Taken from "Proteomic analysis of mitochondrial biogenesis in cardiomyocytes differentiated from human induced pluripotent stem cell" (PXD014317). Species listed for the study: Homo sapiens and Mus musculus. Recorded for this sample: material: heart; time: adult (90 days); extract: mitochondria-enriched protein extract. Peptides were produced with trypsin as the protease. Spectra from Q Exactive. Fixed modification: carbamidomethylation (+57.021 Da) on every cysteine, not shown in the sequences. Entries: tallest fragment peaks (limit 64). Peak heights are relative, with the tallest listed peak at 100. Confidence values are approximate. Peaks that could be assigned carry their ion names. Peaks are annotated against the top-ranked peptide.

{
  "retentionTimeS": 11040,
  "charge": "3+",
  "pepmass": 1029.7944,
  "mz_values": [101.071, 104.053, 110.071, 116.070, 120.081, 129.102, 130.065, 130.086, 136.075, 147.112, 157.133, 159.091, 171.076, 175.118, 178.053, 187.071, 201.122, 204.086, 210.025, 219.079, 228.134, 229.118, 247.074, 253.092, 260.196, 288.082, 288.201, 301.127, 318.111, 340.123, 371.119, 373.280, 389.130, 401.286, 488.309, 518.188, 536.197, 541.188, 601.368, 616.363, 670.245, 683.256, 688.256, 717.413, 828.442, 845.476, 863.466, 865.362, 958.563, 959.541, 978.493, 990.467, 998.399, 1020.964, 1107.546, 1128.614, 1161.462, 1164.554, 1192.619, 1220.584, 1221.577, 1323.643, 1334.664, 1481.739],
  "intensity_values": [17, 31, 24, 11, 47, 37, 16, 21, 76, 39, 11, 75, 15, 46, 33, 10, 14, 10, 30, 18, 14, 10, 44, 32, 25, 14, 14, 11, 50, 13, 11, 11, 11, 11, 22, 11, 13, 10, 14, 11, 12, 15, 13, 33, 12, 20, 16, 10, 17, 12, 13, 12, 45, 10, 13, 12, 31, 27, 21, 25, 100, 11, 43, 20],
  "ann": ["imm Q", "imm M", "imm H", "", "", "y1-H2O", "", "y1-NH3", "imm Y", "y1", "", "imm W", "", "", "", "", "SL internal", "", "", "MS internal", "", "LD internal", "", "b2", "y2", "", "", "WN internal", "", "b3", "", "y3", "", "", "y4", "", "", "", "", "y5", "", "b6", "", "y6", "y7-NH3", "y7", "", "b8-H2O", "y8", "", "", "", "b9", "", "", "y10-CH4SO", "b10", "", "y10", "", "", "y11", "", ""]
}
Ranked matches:
* DHSVDESLDYMATWNMSM(+15.99)LQTQDIIK (95%)
Chemical formula: C131H203N33O47S3
Error: -1.9 ppm
Share of listed intensity explained: 48%
Bonds covered: 15 of 25
From protein: Delta(3,5)-Delta(2,4)-dienoyl-CoA isomerase, mitochondrial (Ech1, O35459)
Protein positions: 283-308
Taxon: Mus musculus
Order taken from the database: D1-H2, V4-E6, S7-D9, M11-N15, S17-M18